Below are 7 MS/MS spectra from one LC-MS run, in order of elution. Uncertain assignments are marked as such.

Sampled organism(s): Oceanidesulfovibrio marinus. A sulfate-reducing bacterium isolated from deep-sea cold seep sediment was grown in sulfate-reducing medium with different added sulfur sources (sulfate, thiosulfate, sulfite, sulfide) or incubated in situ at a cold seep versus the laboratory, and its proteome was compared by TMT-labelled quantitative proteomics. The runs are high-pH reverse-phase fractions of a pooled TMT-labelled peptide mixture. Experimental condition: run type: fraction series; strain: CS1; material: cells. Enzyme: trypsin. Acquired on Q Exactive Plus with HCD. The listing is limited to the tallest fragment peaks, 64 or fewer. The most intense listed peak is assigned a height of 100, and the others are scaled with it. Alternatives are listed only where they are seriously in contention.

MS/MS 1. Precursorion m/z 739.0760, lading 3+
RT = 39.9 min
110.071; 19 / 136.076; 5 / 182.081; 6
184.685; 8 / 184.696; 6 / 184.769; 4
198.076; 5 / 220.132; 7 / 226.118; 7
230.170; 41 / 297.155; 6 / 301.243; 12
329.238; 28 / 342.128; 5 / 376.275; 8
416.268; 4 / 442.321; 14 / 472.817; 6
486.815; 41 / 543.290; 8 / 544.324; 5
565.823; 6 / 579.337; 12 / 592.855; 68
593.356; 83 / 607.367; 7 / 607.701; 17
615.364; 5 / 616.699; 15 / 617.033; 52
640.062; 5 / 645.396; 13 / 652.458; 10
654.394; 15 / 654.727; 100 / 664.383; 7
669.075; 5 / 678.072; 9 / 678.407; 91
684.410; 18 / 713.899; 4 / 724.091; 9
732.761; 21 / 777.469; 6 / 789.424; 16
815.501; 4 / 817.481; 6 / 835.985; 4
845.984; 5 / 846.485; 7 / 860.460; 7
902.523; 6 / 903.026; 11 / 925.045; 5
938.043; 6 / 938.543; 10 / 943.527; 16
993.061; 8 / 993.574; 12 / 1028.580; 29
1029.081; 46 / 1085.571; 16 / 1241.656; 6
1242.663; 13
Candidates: {"[+229.1629]-VIPIPEDHPQAPISPYGR": "fair, 80%", "none of these": "speculative, 20%"}
Peaks accounted for:
110.071; 19 immonium H / 136.076; 5 immonium Y / 182.081; 6 unknown
184.685; 8 unknown / 184.696; 6 unknown / 184.769; 4 unknown
198.076; 5 unknown / 220.132; 7 unknown / 226.118; 7 unknown
230.170; 41 whole tag / 297.155; 6 unknown / 301.243; 12 a1+
329.238; 28 b1+ / 342.128; 5 unknown / 376.275; 8 unknown
416.268; 4 unknown / 442.321; 14 b2+ / 472.817; 6 unknown
486.815; 41 unknown / 543.290; 8 y10++ / 544.324; 5 unknown
565.823; 6 b8++ / 579.337; 12 unknown / 592.855; 68 unknown
593.356; 83 unknown / 607.367; 7 unknown / 607.701; 17 unknown
615.364; 5 unknown / 616.699; 15 unknown / 617.033; 52 unknown
640.062; 5 unknown / 645.396; 13 unknown / 652.458; 10 b4+
654.394; 15 unknown / 654.727; 100 unknown / 664.383; 7 unknown
669.075; 5 unknown / 678.072; 9 unknown / 678.407; 91 unknown
684.410; 18 unknown / 713.899; 4 b11++ / 724.091; 9 unknown
732.761; 21 unknown / 777.469; 6 unknown / 789.424; 16 y7+
815.501; 4 unknown / 817.481; 6 unknown / 835.985; 4 unknown
845.984; 5 unknown / 846.485; 7 unknown / 860.460; 7 y8+
902.523; 6 unknown / 903.026; 11 unknown / 925.045; 5 unknown
938.043; 6 unknown / 938.543; 10 unknown / 943.527; 16 unknown
993.061; 8 unknown / 993.574; 12 b7+ / 1028.580; 29 unknown
1029.081; 46 unknown / 1085.571; 16 y10+ / 1241.656; 6 unknown
1242.663; 13 unknown

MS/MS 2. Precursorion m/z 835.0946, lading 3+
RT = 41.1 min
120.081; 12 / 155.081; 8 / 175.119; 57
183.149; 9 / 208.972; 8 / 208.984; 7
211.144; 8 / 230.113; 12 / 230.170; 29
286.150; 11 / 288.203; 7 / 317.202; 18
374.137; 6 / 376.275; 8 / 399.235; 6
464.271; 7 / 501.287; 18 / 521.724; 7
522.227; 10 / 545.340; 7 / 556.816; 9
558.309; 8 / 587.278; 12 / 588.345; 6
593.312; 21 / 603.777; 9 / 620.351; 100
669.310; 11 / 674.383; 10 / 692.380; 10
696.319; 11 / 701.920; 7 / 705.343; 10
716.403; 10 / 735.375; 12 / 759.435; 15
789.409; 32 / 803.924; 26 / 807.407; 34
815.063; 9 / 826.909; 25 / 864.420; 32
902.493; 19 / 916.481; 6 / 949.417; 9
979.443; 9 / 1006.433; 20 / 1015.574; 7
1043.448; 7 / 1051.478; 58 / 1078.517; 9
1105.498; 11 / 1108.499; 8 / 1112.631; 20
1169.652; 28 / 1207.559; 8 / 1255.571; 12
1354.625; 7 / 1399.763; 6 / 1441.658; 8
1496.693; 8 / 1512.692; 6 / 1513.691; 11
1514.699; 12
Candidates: {"[+229.1629]-VGN[+0.9840]GM[+15.9949]EDGVTQGPLIDESAVIR": "good, 95%"}
Matched intensity: 31% | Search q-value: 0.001 | Stretches of unproven order: V1-N3, E6-D7, T10-Q11, S18-V20
Peaks accounted for:
120.081; 12 unknown / 155.081; 8 unknown / 175.119; 57 y1+
183.149; 9 unknown / 208.972; 8 unknown / 208.984; 7 unknown
211.144; 8 unknown / 230.113; 12 unknown / 230.170; 29 whole tag
286.150; 11 unknown / 288.203; 7 y2+ / 317.202; 18 unknown
374.137; 6 unknown / 376.275; 8 unknown / 399.235; 6 unknown
464.271; 7 unknown / 501.287; 18 b3+ / 521.724; 7 unknown
522.227; 10 unknown / 545.340; 7 y5+ / 556.816; 9 y10++
558.309; 8 b4+ / 587.278; 12 unknown / 588.345; 6 unknown
593.312; 21 unknown / 603.777; 9 unknown / 620.351; 100 unknown
669.310; 11 unknown / 674.383; 10 y6+ / 692.380; 10 unknown
696.319; 11 unknown / 701.920; 7 unknown / 705.343; 10 b5+
716.403; 10 unknown / 735.375; 12 unknown / 759.435; 15 unknown
789.409; 32 y7+ / 803.924; 26 unknown / 807.407; 34 unknown
815.063; 9 unknown / 826.909; 25 unknown / 864.420; 32 unknown
902.493; 19 y8+ / 916.481; 6 unknown / 949.417; 9 b7+
979.443; 9 unknown / 1006.433; 20 b8+ / 1015.574; 7 y9+
1043.448; 7 unknown / 1051.478; 58 unknown / 1078.517; 9 unknown
1105.498; 11 b9+ / 1108.499; 8 unknown / 1112.631; 20 y10+
1169.652; 28 y11+ / 1207.559; 8 unknown / 1255.571; 12 unknown
1354.625; 7 unknown / 1399.763; 6 unknown / 1441.658; 8 unknown
1496.693; 8 unknown / 1512.692; 6 unknown / 1513.691; 11 unknown
1514.699; 12 unknown

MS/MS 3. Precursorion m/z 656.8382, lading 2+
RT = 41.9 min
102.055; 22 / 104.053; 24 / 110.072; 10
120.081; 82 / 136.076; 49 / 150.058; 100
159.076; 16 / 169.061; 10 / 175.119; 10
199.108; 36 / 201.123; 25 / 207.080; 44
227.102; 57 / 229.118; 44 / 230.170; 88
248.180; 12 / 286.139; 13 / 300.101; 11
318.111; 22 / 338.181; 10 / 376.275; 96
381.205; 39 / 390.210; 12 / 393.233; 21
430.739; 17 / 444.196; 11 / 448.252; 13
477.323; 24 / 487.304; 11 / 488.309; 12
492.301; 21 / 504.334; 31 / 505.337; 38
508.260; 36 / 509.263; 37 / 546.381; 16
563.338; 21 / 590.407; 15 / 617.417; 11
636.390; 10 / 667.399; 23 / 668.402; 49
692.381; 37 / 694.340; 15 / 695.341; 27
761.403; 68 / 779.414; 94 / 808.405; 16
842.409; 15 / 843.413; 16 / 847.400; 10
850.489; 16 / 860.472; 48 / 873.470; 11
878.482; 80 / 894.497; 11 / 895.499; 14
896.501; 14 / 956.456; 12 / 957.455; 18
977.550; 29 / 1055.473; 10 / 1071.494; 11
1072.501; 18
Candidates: {"[+229.1629]-YVAESVVEGM": "firm, 99%"}
Matched intensity: 43% | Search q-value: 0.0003 | Stretches of unproven order: none
Peaks accounted for:
102.055; 22 immonium E / 104.053; 24 immonium M / 110.072; 10 unknown
120.081; 82 unknown / 136.076; 49 immonium Y / 150.058; 100 y1+
159.076; 16 unknown / 169.061; 10 unknown / 175.119; 10 unknown
199.108; 36 unknown / 201.123; 25 unknown / 207.080; 44 y2+
227.102; 57 unknown / 229.118; 44 unknown / 230.170; 88 whole tag
248.180; 12 unknown / 286.139; 13 int(VEG) / 300.101; 11 unknown
318.111; 22 y3-H2O+ / 338.181; 10 unknown / 376.275; 96 unknown
381.205; 39 unknown / 390.210; 12 unknown / 393.233; 21 b1+
430.739; 17 unknown / 444.196; 11 unknown / 448.252; 13 unknown
477.323; 24 unknown / 487.304; 11 unknown / 488.309; 12 unknown
492.301; 21 b2+ / 504.334; 31 unknown / 505.337; 38 unknown
508.260; 36 unknown / 509.263; 37 unknown / 546.381; 16 unknown
563.338; 21 b3+ / 590.407; 15 unknown / 617.417; 11 unknown
636.390; 10 unknown / 667.399; 23 unknown / 668.402; 49 unknown
692.381; 37 b4+ / 694.340; 15 unknown / 695.341; 27 unknown
761.403; 68 b5-H2O+ / 779.414; 94 b5+ / 808.405; 16 unknown
842.409; 15 unknown / 843.413; 16 unknown / 847.400; 10 unknown
850.489; 16 a6+ / 860.472; 48 b6-H2O+ / 873.470; 11 unknown
878.482; 80 b6+ / 894.497; 11 unknown / 895.499; 14 unknown
896.501; 14 unknown / 956.456; 12 unknown / 957.455; 18 unknown
977.550; 29 b7+ / 1055.473; 10 unknown / 1071.494; 11 unknown
1072.501; 18 unknown

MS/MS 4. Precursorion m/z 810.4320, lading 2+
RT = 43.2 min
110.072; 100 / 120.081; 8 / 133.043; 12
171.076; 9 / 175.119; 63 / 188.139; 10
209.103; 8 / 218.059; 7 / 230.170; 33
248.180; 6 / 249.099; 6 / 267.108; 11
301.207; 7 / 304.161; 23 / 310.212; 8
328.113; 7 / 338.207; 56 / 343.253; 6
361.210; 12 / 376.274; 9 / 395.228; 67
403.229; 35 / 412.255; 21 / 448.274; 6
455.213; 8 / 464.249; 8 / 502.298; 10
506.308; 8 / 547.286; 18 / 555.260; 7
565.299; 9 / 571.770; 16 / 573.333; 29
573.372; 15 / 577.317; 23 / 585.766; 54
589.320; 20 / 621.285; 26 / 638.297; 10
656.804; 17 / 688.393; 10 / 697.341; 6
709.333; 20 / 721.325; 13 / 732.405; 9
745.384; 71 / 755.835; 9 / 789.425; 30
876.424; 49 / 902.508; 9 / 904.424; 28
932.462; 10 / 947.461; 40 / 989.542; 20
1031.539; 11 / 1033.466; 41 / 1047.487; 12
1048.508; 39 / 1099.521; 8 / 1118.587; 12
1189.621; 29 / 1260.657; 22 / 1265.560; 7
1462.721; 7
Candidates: {"[+229.1629]-MLDVEDDSVVLR": "fair, 70%", "none of these": "speculative, 30%"}
Peaks accounted for:
110.072; 100 unknown / 120.081; 8 unknown / 133.043; 12 unknown
171.076; 9 unknown / 175.119; 63 y1+ / 188.139; 10 unknown
209.103; 8 unknown / 218.059; 7 unknown / 230.170; 33 whole tag
248.180; 6 unknown / 249.099; 6 unknown / 267.108; 11 unknown
301.207; 7 unknown / 304.161; 23 unknown / 310.212; 8 unknown
328.113; 7 unknown / 338.207; 56 unknown / 343.253; 6 unknown
361.210; 12 b1+ / 376.274; 9 unknown / 395.228; 67 unknown
403.229; 35 unknown / 412.255; 21 unknown / 448.274; 6 unknown
455.213; 8 unknown / 464.249; 8 unknown / 502.298; 10 unknown
506.308; 8 unknown / 547.286; 18 unknown / 555.260; 7 unknown
565.299; 9 unknown / 571.770; 16 unknown / 573.333; 29 unknown
573.372; 15 y5+ / 577.317; 23 unknown / 585.766; 54 unknown
589.320; 20 b3+ / 621.285; 26 unknown / 638.297; 10 unknown
656.804; 17 unknown / 688.393; 10 b4+ / 697.341; 6 unknown
709.333; 20 unknown / 721.325; 13 unknown / 732.405; 9 unknown
745.384; 71 unknown / 755.835; 9 unknown / 789.425; 30 unknown
876.424; 49 unknown / 902.508; 9 unknown / 904.424; 28 unknown
932.462; 10 b6+ / 947.461; 40 unknown / 989.542; 20 unknown
1031.539; 11 y9+ / 1033.466; 41 unknown / 1047.487; 12 b7+
1048.508; 39 unknown / 1099.521; 8 unknown / 1118.587; 12 unknown
1189.621; 29 unknown / 1260.657; 22 unknown / 1265.560; 7 unknown
1462.721; 7 unknown

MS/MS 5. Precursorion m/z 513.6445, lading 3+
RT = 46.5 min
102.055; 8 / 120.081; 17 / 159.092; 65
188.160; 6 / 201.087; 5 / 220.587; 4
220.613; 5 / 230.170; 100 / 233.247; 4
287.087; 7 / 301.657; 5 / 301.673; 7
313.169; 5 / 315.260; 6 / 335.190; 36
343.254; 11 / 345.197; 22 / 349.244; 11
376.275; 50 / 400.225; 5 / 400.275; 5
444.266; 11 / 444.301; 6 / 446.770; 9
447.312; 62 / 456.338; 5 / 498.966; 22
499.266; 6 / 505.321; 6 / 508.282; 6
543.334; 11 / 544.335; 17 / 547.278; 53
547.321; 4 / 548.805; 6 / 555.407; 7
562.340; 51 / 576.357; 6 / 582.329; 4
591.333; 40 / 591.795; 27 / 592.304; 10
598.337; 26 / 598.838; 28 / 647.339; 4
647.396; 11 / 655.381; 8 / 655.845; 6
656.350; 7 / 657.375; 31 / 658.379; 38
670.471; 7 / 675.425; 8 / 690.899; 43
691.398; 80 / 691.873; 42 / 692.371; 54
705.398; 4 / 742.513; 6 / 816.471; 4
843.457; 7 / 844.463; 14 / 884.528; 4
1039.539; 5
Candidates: {"[+229.1629]-ITILAEAAEK[+229.1629] plus a sodium ion in place of a proton (+21.982 Da), site not determined": "tentative, 40%", "none of these": "tentative, 60%"}
Peaks accounted for:
102.055; 8 immonium E / 120.081; 17 unknown / 159.092; 65 unknown
188.160; 6 unknown / 201.087; 5 unknown / 220.587; 4 unknown
220.613; 5 unknown / 230.170; 100 whole tag / 233.247; 4 unknown
287.087; 7 unknown / 301.657; 5 unknown / 301.673; 7 unknown
313.169; 5 unknown / 315.260; 6 a1+ / 335.190; 36 unknown
343.254; 11 b1+ / 345.197; 22 unknown / 349.244; 11 unknown
376.275; 50 y1+ / 400.225; 5 unknown / 400.275; 5 unknown
444.266; 11 unknown / 444.301; 6 b2+ / 446.770; 9 unknown
447.312; 62 unknown / 456.338; 5 unknown / 498.966; 22 unknown
499.266; 6 unknown / 505.321; 6 y2+ / 508.282; 6 unknown
543.334; 11 unknown / 544.335; 17 unknown / 547.278; 53 unknown
547.321; 4 unknown / 548.805; 6 unknown / 555.407; 7 unknown
562.340; 51 unknown / 576.357; 6 y3+ / 582.329; 4 unknown
591.333; 40 unknown / 591.795; 27 unknown / 592.304; 10 unknown
598.337; 26 unknown / 598.838; 28 y9++ / 647.339; 4 unknown
647.396; 11 y4+ / 655.381; 8 unknown / 655.845; 6 unknown
656.350; 7 unknown / 657.375; 31 unknown / 658.379; 38 unknown
670.471; 7 b4+ / 675.425; 8 unknown / 690.899; 43 unknown
691.398; 80 unknown / 691.873; 42 unknown / 692.371; 54 unknown
705.398; 4 unknown / 742.513; 6 unknown / 816.471; 4 unknown
843.457; 7 unknown / 844.463; 14 unknown / 884.528; 4 unknown
1039.539; 5 unknown

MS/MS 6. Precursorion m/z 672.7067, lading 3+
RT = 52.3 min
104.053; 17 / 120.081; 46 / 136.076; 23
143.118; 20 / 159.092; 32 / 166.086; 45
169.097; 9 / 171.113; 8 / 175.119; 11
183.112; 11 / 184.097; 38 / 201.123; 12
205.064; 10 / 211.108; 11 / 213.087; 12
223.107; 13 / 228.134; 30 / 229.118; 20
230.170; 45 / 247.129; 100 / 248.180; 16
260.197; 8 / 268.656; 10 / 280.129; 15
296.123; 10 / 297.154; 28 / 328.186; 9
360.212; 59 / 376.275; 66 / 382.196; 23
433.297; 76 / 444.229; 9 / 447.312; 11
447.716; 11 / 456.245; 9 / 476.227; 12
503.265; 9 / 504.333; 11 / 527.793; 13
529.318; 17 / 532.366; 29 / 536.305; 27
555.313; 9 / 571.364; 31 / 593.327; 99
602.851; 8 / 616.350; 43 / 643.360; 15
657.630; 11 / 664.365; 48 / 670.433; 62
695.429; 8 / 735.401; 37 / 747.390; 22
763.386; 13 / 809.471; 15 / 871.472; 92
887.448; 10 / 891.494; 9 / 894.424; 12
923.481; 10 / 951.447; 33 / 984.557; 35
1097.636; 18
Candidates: {"LDVQVAESVIAGVAAGC[+57.0215]K[+229.1629]": "firm, 99%"}
Matched intensity: 28% | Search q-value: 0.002 | Stretches of unproven order: L1-D2, A6-A11, G12-V13
Peaks accounted for:
104.053; 17 unknown / 120.081; 46 unknown / 136.076; 23 unknown
143.118; 20 unknown / 159.092; 32 unknown / 166.086; 45 unknown
169.097; 9 unknown / 171.113; 8 unknown / 175.119; 11 unknown
183.112; 11 unknown / 184.097; 38 unknown / 201.123; 12 a2+
205.064; 10 unknown / 211.108; 11 b2-H2O+ / 213.087; 12 unknown
223.107; 13 unknown / 228.134; 30 int(AGV) / 229.118; 20 b2+
230.170; 45 whole tag / 247.129; 100 unknown / 248.180; 16 unknown
260.197; 8 unknown / 268.656; 10 y2++ / 280.129; 15 unknown
296.123; 10 unknown / 297.154; 28 unknown / 328.186; 9 b3+
360.212; 59 unknown / 376.275; 66 y1+ / 382.196; 23 unknown
433.297; 76 unknown / 444.229; 9 unknown / 447.312; 11 unknown
447.716; 11 unknown / 456.245; 9 b4+ / 476.227; 12 unknown
503.265; 9 unknown / 504.333; 11 unknown / 527.793; 13 unknown
529.318; 17 unknown / 532.366; 29 unknown / 536.305; 27 y2+
555.313; 9 b5+ / 571.364; 31 unknown / 593.327; 99 y3+
602.851; 8 unknown / 616.350; 43 unknown / 643.360; 15 unknown
657.630; 11 unknown / 664.365; 48 y4+ / 670.433; 62 unknown
695.429; 8 unknown / 735.401; 37 y5+ / 747.390; 22 unknown
763.386; 13 unknown / 809.471; 15 unknown / 871.472; 92 unknown
887.448; 10 unknown / 891.494; 9 y7+ / 894.424; 12 unknown
923.481; 10 b9-H2O+ / 951.447; 33 unknown / 984.557; 35 unknown
1097.636; 18 unknown

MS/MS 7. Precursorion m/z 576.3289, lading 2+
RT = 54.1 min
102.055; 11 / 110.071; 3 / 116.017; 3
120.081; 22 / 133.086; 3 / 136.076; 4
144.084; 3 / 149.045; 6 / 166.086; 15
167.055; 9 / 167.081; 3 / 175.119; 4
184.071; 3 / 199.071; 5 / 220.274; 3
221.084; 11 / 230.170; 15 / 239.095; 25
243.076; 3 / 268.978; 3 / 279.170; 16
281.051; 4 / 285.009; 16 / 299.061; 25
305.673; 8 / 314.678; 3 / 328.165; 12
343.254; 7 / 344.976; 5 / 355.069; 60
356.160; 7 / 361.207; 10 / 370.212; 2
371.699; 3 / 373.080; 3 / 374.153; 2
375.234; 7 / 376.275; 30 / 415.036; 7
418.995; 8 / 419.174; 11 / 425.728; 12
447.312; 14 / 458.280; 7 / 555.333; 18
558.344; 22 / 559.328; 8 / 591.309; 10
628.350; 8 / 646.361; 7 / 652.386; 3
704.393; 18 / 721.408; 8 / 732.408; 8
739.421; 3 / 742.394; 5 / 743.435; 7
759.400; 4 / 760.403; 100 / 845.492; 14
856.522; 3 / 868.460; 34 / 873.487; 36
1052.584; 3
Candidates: {"[+229.1629]-LDTSNILF": "firm, 99%"}
Matched intensity: 36% | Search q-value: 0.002 | Stretches of unproven order: none
Peaks accounted for:
102.055; 11 unknown / 110.071; 3 unknown / 116.017; 3 unknown
120.081; 22 immonium F / 133.086; 3 unknown / 136.076; 4 unknown
144.084; 3 unknown / 149.045; 6 unknown / 166.086; 15 y1+
167.055; 9 unknown / 167.081; 3 unknown / 175.119; 4 unknown
184.071; 3 unknown / 199.071; 5 unknown / 220.274; 3 unknown
221.084; 11 unknown / 230.170; 15 whole tag / 239.095; 25 unknown
243.076; 3 unknown / 268.978; 3 unknown / 279.170; 16 y2+
281.051; 4 unknown / 285.009; 16 unknown / 299.061; 25 unknown
305.673; 8 unknown / 314.678; 3 unknown / 328.165; 12 unknown
343.254; 7 b1+ / 344.976; 5 unknown / 355.069; 60 unknown
356.160; 7 unknown / 361.207; 10 unknown / 370.212; 2 unknown
371.699; 3 unknown / 373.080; 3 unknown / 374.153; 2 unknown
375.234; 7 unknown / 376.275; 30 unknown / 415.036; 7 unknown
418.995; 8 unknown / 419.174; 11 unknown / 425.728; 12 unknown
447.312; 14 unknown / 458.280; 7 b2+ / 555.333; 18 unknown
558.344; 22 unknown / 559.328; 8 b3+ / 591.309; 10 unknown
628.350; 8 b4-H2O+ / 646.361; 7 b4+ / 652.386; 3 unknown
704.393; 18 unknown / 721.408; 8 unknown / 732.408; 8 a5+
739.421; 3 unknown / 742.394; 5 b5-H2O+ / 743.435; 7 unknown
759.400; 4 unknown / 760.403; 100 b5+ / 845.492; 14 a6+
856.522; 3 unknown / 868.460; 34 unknown / 873.487; 36 b6+
1052.584; 3 unknown